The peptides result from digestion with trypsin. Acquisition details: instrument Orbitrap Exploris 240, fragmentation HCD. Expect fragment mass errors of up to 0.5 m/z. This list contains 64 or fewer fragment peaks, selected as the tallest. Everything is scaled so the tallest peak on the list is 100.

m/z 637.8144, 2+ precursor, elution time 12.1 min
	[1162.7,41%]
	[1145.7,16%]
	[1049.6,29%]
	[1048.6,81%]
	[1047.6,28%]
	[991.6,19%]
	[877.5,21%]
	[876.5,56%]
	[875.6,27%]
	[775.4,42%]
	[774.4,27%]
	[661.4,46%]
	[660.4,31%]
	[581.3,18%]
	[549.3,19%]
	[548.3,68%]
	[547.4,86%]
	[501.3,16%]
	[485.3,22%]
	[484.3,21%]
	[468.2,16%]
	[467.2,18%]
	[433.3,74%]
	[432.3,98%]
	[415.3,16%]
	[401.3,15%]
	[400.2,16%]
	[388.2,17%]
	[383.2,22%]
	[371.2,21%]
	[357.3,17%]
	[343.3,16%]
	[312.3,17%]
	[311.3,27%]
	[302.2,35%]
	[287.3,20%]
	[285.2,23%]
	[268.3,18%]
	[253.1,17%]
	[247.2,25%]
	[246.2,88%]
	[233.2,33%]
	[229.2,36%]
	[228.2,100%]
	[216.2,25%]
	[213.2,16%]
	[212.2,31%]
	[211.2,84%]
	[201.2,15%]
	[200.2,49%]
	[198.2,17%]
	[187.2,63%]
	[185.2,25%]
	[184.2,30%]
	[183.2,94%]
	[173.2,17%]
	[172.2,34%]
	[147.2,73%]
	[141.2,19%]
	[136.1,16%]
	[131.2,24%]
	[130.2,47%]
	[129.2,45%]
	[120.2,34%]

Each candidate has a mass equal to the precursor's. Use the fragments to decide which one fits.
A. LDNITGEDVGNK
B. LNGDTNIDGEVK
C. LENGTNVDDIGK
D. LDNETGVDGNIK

(B)

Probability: 99%
Assignments:
  228.2 b(2)
  432.3 y(4)
  246.2 y(2)
  547.4 y(5)
  211.2 b(2)-17
  147.2 y(1)
  200.2 a(2)
  129.2 y(1)-18
  660.4 y(6)
  1047.6 y(10)
  875.6 y(8)
  774.4 y(7)
  285.2 b(3)
  383.2 b(4)-17
  484.3 b(5)-17
  268.3 b(3)-17
  581.3 y(11)^2+
  357.3 y(3)-18
  400.2 b(4)
  501.3 b(5)
  415.3 y(4)-17